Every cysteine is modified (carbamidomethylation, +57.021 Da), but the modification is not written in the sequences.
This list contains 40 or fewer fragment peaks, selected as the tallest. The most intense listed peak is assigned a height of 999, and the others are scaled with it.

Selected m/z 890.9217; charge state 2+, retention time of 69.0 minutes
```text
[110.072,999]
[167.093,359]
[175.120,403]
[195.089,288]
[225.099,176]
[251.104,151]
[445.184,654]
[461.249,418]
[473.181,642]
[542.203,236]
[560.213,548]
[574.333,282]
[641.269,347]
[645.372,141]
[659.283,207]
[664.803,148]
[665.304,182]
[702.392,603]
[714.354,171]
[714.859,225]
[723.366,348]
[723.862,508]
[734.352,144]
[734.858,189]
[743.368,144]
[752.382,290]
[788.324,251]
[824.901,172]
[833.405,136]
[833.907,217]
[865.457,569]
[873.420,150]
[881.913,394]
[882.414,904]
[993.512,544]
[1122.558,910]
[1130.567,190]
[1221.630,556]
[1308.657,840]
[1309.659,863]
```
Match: DYGHSVEQYGALGGTAR
Confidence: 99%
Competing matches: none in contention
Error: +6.3 ppm | From protein: Argininosuccinate lyase (ASL, P04424) | Protein positions: 429-445 | Precursor neutral mass: 1779.829 Da
What each peak is: 110.072: H immonium; 167.093: GH-CO internal; 175.120: y1; 195.089: GH internal; 225.099: HS internal; 251.104: a2; 445.184: a4; 461.249: y5; 473.181: b4; 542.203: b5-H2O; 560.213: b5; 574.333: y6; 641.269: b6-H2O; 645.372: y7; 659.283: b6; 702.392: y8; 714.354: y14-H2O 2+; 714.859: y14-H2O 2+ isotope; 723.366: y14 2+; 723.862: y14 2+ isotope; 743.368: y15-NH3 2+; 788.324: b7; 824.901: y16-NH3 2+; 833.405: y16 2+; 833.907: y16 2+ isotope; 865.457: y9; 881.913: precursor-H2O 2+; 882.414: precursor-NH3 2+; 993.512: y10; 1122.558: y11; 1221.630: y12; 1308.657: y13; 1309.659: y13 isotope

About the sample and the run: Species: Homo sapiens. Experimental condition: method: Q Exactive, LC-MS/MS. Fragmented using HCD.